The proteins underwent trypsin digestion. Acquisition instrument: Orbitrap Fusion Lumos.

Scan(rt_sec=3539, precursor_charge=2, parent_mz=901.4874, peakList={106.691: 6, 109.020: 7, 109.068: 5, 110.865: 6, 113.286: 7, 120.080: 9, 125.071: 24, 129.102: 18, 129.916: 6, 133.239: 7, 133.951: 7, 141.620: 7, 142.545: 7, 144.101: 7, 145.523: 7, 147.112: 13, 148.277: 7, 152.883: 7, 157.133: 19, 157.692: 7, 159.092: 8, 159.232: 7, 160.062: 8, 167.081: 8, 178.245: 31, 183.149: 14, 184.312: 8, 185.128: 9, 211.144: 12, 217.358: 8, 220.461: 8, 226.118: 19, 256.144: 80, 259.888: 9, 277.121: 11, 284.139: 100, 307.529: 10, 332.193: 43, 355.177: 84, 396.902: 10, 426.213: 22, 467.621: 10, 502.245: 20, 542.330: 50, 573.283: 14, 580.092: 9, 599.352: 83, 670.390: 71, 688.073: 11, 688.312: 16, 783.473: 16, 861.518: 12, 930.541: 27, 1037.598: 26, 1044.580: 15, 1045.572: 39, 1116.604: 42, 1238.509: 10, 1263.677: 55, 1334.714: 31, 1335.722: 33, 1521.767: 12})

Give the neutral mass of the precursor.
M = (m/z − 1.00728) × 2 = 1800.960 Da.

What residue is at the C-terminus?
The residue is lysine (K).

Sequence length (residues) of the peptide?
A total of 17 residues.

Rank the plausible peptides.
{"ALPWAFAN[+0.9840]FIAGPIGQK": 0.98}

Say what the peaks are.
147.112 = y1 | 332.193 = y3 | 542.330 = y5 | 599.352 = y6 | 670.390 = y7 | 783.473 = y8 | 930.541 = y9 | 1045.572 = y10 | 1116.604 = y11 | 1263.677 = y12 | 1334.714 = y13 | 185.128 = b2 | 129.102 = y1-H2O | 157.133 = a2 | 226.118 = int AGP | 355.177 = int PWA | 502.245 = int PWAF | 573.283 = int PWAFA | 688.312 = int PWAFAN[+0.9840] | 120.080 = F immonium | 159.092 = W immonium | 1335.722 = y13 13C

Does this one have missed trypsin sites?
Zero missed sites.

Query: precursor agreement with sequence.
The mass error is +2.2 ppm, as the calculated m/z is 901.4854.